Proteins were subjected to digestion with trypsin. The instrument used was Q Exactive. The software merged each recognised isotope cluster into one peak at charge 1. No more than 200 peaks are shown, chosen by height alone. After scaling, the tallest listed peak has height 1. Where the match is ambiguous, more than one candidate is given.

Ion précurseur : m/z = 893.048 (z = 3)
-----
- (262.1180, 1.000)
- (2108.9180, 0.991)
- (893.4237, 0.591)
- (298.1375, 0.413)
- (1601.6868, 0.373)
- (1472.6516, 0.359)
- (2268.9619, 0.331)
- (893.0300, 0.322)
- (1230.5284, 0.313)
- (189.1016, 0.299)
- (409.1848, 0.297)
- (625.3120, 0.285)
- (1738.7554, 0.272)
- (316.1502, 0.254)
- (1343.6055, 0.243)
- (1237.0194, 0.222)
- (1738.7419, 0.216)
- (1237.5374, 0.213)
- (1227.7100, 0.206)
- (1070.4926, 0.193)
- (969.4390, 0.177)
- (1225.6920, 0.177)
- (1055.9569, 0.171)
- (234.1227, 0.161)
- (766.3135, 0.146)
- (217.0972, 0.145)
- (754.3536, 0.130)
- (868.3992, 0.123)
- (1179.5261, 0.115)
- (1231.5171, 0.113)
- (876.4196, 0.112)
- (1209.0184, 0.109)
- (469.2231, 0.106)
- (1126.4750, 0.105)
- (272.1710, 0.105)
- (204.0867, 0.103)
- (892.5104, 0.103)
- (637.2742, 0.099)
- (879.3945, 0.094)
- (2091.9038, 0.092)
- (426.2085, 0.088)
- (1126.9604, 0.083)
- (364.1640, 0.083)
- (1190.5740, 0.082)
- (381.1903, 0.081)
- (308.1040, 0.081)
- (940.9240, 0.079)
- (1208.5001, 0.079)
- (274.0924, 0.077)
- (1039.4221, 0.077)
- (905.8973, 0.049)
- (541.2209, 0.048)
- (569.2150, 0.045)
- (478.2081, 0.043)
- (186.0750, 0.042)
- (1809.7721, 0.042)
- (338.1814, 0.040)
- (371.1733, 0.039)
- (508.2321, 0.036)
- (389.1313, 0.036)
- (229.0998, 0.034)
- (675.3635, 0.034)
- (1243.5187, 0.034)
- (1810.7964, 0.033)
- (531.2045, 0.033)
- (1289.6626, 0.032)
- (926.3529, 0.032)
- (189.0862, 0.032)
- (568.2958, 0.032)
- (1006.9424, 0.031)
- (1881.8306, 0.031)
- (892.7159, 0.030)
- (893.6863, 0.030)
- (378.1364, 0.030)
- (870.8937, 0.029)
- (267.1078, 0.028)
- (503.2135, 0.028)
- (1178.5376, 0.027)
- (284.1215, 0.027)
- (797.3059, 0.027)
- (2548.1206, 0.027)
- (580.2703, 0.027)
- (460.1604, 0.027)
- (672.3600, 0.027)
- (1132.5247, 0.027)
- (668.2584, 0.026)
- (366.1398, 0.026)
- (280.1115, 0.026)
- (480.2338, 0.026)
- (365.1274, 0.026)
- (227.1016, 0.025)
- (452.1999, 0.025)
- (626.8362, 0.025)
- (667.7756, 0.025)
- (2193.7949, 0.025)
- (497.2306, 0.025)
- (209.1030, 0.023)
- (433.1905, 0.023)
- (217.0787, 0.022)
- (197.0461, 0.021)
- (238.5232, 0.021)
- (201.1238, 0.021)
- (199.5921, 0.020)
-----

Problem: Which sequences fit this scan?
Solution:
#1 [Carbamidomethyl]-FGFC[Carbamidomethyl]PMAAHEEIC[Carbamidomethyl]TTNEGVMYR (confidence 90%)

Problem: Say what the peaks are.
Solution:
209.1030: internal-AH
229.0998: internal-PM
234.1227: a2
262.1180: b2
267.1078: internal-HE
280.1115: internal-FC[Carbamidomethyl]-CO
308.1040: internal-FC[Carbamidomethyl]
338.1814: y2
365.1274: internal-GFC[Carbamidomethyl]
371.1733: internal-PMAA
381.1903: a3
389.1313: internal-C[Carbamidomethyl]PM
409.1848: b3
452.1999: y3-NH3
469.2231: y3
508.2321: internal-PMAAH
541.2209: a4
568.2958: y4
569.2150: b4
625.3120: y5
637.2742: internal-PMAAHE
667.7756: b11 2+
754.3536: y6
797.3059: b6
868.3992: y7
940.9240: y16 2+
969.4390: y8
1070.4926: y9
1126.4750: y19-NH3 2+
1208.5001: y20 2+
1230.5284: y10
1237.0194: y21 2+
1243.5187: b21-NH3 2+
1343.6055: y11
1472.6516: y12
1601.6868: y13
1738.7554: y14
2091.9038: y18-NH3
2108.9180: y18
2268.9619: y19